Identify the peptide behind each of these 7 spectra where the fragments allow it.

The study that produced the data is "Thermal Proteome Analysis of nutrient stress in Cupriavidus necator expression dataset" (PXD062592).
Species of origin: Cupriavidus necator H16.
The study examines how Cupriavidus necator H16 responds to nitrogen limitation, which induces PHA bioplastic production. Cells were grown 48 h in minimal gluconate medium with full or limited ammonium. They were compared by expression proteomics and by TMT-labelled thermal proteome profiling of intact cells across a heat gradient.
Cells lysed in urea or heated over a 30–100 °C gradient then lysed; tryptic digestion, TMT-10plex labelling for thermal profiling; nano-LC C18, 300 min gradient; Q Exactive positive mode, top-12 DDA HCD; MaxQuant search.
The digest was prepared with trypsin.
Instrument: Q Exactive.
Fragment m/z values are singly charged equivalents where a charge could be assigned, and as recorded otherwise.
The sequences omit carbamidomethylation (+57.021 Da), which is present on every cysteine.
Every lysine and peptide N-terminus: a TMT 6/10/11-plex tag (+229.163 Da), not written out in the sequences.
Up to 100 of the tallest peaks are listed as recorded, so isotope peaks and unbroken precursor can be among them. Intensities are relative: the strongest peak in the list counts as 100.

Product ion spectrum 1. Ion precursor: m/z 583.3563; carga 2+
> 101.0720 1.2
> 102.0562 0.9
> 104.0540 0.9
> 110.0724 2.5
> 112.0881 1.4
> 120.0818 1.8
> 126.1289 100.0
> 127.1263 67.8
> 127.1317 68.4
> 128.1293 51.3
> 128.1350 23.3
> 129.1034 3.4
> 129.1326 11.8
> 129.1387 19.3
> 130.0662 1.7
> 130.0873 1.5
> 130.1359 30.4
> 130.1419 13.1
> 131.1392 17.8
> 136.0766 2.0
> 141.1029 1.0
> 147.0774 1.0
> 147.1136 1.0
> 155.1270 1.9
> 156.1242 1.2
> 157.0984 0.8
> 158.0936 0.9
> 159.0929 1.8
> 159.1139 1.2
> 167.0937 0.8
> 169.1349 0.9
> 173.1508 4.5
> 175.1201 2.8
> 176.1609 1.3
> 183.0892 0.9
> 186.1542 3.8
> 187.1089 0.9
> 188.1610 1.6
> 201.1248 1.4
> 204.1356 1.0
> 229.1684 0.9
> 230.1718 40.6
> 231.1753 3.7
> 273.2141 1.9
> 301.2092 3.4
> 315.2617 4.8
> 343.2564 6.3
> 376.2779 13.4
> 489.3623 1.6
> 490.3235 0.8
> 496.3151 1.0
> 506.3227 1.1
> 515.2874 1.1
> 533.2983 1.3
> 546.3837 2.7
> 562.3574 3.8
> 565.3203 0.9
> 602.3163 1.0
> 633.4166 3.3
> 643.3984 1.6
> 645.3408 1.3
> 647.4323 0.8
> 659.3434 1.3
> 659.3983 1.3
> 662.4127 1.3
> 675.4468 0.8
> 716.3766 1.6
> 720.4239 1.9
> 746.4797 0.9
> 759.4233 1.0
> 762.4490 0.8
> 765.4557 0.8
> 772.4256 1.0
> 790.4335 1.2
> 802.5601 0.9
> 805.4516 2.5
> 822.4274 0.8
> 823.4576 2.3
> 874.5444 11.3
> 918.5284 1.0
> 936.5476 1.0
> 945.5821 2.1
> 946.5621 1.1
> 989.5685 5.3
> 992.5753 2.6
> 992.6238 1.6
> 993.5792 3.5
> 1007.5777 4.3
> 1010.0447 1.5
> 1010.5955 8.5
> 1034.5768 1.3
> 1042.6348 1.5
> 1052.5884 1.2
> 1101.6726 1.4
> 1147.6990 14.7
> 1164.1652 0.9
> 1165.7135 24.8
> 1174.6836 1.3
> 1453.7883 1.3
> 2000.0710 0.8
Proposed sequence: not identified

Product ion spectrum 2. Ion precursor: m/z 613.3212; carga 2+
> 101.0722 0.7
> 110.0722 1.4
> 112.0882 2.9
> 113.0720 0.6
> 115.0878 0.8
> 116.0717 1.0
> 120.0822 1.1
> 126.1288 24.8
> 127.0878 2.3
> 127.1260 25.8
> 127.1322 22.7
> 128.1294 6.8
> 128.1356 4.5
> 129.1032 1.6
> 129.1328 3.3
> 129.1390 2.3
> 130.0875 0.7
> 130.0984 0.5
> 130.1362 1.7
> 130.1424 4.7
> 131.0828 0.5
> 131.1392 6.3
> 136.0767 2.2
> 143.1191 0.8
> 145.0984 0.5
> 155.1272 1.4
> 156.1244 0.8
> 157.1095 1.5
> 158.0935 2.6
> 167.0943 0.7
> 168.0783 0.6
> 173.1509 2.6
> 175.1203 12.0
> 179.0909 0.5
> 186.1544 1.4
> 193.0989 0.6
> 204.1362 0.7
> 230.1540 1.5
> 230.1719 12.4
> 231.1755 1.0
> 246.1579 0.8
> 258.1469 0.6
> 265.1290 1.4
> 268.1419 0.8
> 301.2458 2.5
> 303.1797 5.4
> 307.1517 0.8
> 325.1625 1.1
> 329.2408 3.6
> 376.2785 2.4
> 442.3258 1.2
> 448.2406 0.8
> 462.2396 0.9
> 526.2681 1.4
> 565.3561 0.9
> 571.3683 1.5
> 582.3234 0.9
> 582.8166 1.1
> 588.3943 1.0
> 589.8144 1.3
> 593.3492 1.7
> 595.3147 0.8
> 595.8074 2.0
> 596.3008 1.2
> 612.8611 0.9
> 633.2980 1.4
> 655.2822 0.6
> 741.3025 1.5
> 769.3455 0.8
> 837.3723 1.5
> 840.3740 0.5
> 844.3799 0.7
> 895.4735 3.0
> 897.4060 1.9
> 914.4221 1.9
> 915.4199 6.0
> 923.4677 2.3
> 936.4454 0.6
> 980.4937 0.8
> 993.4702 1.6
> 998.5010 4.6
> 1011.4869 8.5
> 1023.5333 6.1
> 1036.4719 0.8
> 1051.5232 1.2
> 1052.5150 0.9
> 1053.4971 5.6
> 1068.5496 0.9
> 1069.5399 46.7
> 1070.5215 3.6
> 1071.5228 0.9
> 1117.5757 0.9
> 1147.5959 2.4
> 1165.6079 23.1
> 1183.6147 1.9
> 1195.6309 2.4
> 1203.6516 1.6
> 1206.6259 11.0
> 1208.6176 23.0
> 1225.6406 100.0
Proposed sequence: VIENSEGAR + a sodium ion in place of a proton (+21.982 Da) (site open)
Assignment confidence: toss-up, 40%
Identified fragments:
imm(R-NH3) 112.0882
tag reporter 126.1288
tag reporter 127.1260
tag reporter 127.1322
tag reporter 128.1294
tag reporter 128.1356
tag reporter 129.1328
tag reporter 129.1390
tag reporter 130.1362
tag reporter 130.1424
tag reporter 131.1392
y1-H2O 157.1095
y1-NH3 158.0935
y1 175.1203
intact tag 230.1719
intact tag isotope 231.1755
y2 246.1579
a1 301.2458
y3 303.1797
b1 329.2408
b2 442.3258
a3 565.3561
b3 593.3492
y6 633.2980
a6 895.4735
y8 897.4060
b6 923.4677
b7 980.4937
a8 1023.5333
b8 1051.5232
prec 1225.6406

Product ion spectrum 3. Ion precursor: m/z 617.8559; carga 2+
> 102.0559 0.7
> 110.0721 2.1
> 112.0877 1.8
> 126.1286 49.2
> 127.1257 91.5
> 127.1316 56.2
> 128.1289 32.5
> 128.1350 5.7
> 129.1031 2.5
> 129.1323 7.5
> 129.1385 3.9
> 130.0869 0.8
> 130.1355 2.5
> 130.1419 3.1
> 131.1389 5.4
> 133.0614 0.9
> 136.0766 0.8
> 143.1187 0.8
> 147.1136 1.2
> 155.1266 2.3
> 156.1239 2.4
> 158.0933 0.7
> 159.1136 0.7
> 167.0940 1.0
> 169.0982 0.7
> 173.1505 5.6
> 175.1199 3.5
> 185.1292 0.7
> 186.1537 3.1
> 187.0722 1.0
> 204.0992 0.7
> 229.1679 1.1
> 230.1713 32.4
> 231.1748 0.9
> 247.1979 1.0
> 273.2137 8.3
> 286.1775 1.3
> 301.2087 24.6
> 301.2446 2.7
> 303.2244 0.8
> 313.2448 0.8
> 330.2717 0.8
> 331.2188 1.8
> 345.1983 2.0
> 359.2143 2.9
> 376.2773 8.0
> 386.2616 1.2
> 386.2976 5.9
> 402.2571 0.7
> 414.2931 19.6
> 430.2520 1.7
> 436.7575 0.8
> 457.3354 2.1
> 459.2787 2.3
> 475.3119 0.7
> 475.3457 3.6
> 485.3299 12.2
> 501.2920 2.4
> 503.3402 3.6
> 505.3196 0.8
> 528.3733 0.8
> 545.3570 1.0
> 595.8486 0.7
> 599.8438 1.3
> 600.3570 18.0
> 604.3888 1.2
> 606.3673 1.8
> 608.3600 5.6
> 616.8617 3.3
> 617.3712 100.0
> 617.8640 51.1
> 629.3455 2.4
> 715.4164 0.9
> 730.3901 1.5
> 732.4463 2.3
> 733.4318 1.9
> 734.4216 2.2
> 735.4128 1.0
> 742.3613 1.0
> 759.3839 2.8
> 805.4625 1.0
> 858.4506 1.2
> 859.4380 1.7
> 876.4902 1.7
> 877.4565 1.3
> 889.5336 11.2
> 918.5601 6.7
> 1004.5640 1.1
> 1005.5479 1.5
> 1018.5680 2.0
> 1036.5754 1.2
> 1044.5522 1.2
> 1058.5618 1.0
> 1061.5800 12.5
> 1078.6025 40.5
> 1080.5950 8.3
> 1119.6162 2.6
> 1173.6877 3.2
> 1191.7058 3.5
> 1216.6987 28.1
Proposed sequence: EAAQTEK
Assignment confidence: likely, 70%
Identified fragments:
imm(E) 102.0559
tag reporter 126.1286
tag reporter 127.1257
tag reporter 127.1316
tag reporter 128.1289
tag reporter 128.1350
tag reporter 129.1323
tag reporter 129.1385
tag reporter 130.1355
tag reporter 130.1419
tag reporter 131.1389
intact tag 230.1713
intact tag isotope 231.1748
a1 331.2188
b1 359.2143
y1 376.2773
a2 402.2571
b2 430.2520
b3 501.2920
y2 505.3196
y3 606.3673
b4 629.3455
b5 730.3901
y4 734.4216
y5 805.4625
b6 859.4380
y6 876.4902

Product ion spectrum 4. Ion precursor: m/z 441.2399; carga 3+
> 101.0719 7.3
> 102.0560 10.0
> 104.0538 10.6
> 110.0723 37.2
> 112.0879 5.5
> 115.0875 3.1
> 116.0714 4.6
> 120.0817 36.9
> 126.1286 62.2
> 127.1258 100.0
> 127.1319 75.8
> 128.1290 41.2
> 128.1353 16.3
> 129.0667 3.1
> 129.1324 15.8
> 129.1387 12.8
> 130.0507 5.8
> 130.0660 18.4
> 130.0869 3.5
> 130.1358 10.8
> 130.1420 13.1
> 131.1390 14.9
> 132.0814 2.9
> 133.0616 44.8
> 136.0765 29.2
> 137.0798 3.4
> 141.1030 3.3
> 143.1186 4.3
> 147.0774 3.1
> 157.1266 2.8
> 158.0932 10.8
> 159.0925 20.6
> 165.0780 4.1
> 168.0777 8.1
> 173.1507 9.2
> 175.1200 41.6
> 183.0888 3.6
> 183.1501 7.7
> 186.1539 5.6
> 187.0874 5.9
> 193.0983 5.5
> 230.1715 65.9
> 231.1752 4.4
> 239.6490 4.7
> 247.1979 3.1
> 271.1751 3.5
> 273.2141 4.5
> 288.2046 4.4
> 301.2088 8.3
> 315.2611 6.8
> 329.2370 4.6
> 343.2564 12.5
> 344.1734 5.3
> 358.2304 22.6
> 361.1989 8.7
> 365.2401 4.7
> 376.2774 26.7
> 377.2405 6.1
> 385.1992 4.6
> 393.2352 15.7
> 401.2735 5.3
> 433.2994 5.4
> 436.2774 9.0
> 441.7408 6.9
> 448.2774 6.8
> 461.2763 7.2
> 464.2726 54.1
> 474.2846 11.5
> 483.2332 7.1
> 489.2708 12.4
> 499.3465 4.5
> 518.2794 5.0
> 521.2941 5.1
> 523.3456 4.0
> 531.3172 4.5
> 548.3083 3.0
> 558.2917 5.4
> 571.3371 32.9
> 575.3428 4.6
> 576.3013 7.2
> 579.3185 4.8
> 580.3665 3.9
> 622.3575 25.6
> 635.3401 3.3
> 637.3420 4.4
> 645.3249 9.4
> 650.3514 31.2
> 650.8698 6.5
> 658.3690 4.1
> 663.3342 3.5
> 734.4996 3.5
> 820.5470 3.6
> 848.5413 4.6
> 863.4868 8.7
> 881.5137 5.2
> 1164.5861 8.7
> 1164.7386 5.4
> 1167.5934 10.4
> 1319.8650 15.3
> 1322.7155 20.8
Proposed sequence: AGMSSSPLWR as its M+1 isotope
Assignment confidence: very likely, 90%
PTMs: only the fixed ones; Bond coverage: 9 of 9; Order not shown by the fragments: none
Identified fragments:
imm(M) 104.0538
imm(R-NH3) 112.0879
tag reporter 126.1286
tag reporter 127.1258
tag reporter 127.1319
tag reporter 128.1290
tag reporter 128.1353
tag reporter 129.1324
tag reporter 129.1387
tag reporter 130.1358
tag reporter 130.1420
tag reporter 131.1390
y1-NH3 158.0932
imm(W) 159.0925
y1 175.1200
intact tag 230.1715
intact tag isotope 231.1752
a1 273.2141
b1 301.2088
y2-NH3 344.1734
b2 358.2304
y2 361.1989
a3 461.2763
y3 474.2846
b3 489.2708
a4 548.3083
b4-H2O 558.2917
y4 571.3371
b4 576.3013
a5 635.3401
b5-H2O 645.3249
y5 658.3690
b5 663.3342

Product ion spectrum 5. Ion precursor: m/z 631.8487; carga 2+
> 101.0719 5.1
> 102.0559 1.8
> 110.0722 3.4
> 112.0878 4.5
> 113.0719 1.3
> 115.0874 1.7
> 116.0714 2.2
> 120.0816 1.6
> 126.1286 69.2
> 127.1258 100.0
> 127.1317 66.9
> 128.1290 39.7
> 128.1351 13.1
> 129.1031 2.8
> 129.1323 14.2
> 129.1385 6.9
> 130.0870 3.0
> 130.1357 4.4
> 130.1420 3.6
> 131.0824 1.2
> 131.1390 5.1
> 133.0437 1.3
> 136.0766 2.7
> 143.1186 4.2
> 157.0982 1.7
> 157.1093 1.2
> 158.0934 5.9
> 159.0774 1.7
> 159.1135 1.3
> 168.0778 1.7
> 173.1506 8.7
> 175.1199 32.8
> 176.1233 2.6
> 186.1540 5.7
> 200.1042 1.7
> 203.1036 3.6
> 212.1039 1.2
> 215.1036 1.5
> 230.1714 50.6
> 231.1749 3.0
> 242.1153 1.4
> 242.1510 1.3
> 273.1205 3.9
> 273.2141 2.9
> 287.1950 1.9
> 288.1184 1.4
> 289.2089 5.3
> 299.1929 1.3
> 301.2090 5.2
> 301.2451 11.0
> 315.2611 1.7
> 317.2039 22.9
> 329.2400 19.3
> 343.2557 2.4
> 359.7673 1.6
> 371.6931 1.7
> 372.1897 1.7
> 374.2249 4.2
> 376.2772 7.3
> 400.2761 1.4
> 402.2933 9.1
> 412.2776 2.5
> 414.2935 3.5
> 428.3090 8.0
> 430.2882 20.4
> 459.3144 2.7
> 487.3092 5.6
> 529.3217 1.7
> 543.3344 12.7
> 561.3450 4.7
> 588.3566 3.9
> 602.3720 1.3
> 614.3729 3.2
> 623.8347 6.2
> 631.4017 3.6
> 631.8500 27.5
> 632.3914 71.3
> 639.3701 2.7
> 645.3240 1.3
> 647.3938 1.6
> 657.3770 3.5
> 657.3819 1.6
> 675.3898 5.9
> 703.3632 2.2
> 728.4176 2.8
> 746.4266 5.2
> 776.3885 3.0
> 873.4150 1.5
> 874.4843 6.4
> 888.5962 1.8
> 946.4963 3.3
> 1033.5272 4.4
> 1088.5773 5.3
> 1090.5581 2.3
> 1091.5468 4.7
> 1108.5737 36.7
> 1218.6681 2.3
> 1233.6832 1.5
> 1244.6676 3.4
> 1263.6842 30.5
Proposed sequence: SGLTSAQVDR
Assignment confidence: near certain, 99%
PTMs: only the fixed ones; Mass error: -0.1 ppm; Bond coverage: 8 of 9; Order not shown by the fragments: V8-D9
Identified fragments:
imm(Q) 101.0719
imm(R-NH3) 112.0878
tag reporter 126.1286
tag reporter 127.1258
tag reporter 127.1317
tag reporter 128.1290
tag reporter 128.1351
tag reporter 129.1323
tag reporter 129.1385
tag reporter 130.1357
tag reporter 130.1420
tag reporter 131.1390
y1-H2O 157.1093
y1-NH3 158.0934
y1 175.1199
y1 isotope 176.1233
intact tag 230.1714
intact tag isotope 231.1749
y2-NH3 273.1205
a1 289.2089
b1 317.2039
y3-NH3 372.1897
b2 374.2249
a3 459.3144
b3 487.3092
b4 588.3566
prec^2 631.8500
a5 647.3938
b5-H2O 657.3770
b5 675.3898
b6-H2O 728.4176
b6 746.4266
y7 776.3885
b7 874.4843
y9 946.4963
b9 1088.5773

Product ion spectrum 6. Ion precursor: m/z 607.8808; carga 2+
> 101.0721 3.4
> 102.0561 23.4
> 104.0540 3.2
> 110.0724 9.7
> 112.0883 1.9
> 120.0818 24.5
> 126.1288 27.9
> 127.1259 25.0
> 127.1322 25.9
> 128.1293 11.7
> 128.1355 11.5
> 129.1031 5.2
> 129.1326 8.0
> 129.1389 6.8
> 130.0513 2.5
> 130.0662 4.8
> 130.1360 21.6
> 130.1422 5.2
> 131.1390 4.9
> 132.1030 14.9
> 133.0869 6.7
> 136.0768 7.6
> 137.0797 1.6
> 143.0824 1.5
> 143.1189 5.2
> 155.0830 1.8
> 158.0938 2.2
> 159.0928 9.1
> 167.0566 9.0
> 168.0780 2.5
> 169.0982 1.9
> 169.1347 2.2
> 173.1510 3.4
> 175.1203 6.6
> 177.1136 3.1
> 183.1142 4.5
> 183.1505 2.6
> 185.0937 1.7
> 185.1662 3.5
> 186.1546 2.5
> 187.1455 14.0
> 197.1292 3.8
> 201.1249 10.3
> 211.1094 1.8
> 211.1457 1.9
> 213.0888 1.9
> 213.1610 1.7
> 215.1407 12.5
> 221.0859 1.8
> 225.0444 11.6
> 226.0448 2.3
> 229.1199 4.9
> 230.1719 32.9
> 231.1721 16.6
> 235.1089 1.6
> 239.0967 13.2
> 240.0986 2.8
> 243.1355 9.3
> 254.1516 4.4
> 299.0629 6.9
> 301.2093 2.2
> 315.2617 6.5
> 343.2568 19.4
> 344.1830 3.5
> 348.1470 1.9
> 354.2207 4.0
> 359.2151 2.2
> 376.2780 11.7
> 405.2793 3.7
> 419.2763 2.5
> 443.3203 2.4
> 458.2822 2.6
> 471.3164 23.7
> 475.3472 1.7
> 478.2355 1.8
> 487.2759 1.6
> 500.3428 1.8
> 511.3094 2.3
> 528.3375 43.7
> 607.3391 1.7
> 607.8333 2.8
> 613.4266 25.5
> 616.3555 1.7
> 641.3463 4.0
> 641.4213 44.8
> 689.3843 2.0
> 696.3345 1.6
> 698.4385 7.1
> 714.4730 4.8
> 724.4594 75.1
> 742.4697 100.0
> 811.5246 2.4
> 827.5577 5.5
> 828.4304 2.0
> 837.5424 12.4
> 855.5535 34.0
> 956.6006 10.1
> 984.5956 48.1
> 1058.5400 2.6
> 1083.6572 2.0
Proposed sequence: LQGITLEVI
Assignment confidence: near certain, 99%
PTMs: only the fixed ones; Mass error: -1.2 ppm; Bond coverage: 8 of 8; Order not shown by the fragments: none
Identified fragments:
imm(Q) 101.0721
imm(E) 102.0561
tag reporter 126.1288
tag reporter 127.1259
tag reporter 127.1322
tag reporter 128.1293
tag reporter 128.1355
tag reporter 129.1326
tag reporter 129.1389
tag reporter 130.1360
tag reporter 130.1422
tag reporter 131.1390
y1 132.1030
int IT-CO 187.1455
int IT-H2O 197.1292
int EV-CO 201.1249
int EV-H2O 211.1094
y2-H2O 213.1610
int IT 215.1407
int EV 229.1199
intact tag 230.1719
y2 231.1721
int LE 243.1355
a1 315.2617
b1 343.2568
int TLE 344.1830
a2 443.3203
b2 471.3164
a3 500.3428
b3-NH3 511.3094
b3 528.3375
a4 613.4266
b4 641.4213
a5 714.4730
b5-H2O 724.4594
b5 742.4697
a6 827.5577
b6-H2O 837.5424
b6 855.5535
a7 956.6006
b7 984.5956
b8 1083.6572

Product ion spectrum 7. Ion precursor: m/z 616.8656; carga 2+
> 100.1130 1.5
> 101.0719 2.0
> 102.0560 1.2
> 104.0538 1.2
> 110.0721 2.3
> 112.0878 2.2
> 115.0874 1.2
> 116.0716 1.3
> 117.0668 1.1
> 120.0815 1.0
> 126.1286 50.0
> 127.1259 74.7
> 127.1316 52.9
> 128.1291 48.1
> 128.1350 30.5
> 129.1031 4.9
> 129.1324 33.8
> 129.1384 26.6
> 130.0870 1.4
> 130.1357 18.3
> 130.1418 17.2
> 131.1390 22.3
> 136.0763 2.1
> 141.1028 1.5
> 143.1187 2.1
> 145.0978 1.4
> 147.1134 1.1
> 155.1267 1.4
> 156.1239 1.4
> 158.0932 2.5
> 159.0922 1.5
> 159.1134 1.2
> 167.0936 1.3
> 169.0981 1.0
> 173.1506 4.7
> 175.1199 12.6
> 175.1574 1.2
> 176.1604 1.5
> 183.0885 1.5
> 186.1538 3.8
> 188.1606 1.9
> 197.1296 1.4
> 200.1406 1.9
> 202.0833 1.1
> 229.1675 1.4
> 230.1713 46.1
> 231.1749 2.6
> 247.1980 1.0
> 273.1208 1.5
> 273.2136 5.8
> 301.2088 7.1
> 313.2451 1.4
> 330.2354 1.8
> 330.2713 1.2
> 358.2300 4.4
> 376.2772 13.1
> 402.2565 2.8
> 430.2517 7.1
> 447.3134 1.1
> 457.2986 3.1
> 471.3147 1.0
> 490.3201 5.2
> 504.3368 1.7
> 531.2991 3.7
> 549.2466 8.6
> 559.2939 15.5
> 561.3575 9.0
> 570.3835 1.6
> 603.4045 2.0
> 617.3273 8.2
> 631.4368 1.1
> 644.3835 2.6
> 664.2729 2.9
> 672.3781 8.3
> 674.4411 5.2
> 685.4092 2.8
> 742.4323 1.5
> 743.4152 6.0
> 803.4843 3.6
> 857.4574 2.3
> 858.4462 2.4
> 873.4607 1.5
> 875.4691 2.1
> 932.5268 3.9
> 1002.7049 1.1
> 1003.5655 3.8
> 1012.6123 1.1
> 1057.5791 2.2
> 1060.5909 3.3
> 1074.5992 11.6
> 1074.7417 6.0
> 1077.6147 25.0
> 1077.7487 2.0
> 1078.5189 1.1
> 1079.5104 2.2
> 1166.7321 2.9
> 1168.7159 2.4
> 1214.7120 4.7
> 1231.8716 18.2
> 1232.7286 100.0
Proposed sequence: AQ(+0.98)EIANK
Assignment confidence: near certain, 99%
PTMs: deamidation on Q2; Mass error: -0.9 ppm; Bond coverage: 6 of 6; Order not shown by the fragments: none
Identified fragments:
imm(E) 102.0560
tag reporter 126.1286
tag reporter 127.1259
tag reporter 127.1316
tag reporter 128.1291
tag reporter 128.1350
tag reporter 129.1324
tag reporter 129.1384
tag reporter 130.1357
tag reporter 130.1418
tag reporter 131.1390
intact tag 230.1713
intact tag isotope 231.1749
a1 273.2136
b1 301.2088
y1 376.2772
a2 402.2565
b2 430.2517
y2 490.3201
a3 531.2991
b3 559.2939
y3 561.3575
a4 644.3835
b4 672.3781
y4 674.4411
b5 743.4152
y5 803.4843
b6 857.4574
y6 932.5268
prec 1232.7286